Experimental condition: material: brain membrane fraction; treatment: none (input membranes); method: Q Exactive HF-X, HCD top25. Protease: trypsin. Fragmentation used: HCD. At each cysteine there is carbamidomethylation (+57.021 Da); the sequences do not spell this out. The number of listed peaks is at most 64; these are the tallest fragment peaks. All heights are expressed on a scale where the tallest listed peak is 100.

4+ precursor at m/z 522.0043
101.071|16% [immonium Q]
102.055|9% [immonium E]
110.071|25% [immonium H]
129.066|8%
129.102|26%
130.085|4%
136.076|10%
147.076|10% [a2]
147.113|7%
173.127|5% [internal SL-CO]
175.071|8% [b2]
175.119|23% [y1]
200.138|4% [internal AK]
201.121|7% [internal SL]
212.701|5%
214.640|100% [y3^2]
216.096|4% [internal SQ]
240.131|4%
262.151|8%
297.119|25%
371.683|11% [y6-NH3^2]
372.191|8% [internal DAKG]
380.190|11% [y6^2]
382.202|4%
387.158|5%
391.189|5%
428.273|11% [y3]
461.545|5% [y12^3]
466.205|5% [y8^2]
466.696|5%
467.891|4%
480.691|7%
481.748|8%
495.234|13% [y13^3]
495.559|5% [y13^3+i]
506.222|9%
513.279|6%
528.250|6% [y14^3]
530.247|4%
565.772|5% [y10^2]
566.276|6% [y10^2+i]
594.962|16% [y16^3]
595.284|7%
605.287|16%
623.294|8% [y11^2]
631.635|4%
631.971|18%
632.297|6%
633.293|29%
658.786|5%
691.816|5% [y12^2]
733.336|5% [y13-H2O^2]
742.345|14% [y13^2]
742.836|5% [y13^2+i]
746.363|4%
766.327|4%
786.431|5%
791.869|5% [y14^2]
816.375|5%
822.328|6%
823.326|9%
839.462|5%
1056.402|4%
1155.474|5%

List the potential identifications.
SSQSLVTHDAKGDSEDPRR
How sure: confident